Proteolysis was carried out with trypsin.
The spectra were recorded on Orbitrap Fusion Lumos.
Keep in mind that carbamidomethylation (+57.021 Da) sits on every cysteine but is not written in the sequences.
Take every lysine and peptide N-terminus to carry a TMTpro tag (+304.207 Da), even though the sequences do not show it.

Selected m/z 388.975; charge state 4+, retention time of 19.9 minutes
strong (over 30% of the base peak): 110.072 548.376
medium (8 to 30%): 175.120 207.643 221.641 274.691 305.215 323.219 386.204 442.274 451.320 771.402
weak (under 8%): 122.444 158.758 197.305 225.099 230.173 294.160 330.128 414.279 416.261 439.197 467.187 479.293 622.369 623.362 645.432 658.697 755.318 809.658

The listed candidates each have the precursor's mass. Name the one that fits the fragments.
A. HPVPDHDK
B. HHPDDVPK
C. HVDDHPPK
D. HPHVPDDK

Candidate C.

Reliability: 0.99
Peak labels:
110.072 → imm. H
221.641 → b1^2+
274.691 → y2^2+
305.215 → cleaved tag
323.219 → y3^2+
386.204 → b4^2+
414.279 → a1
442.274 → b1
451.320 → y1
548.376 → y2
645.432 → y3
771.402 → b4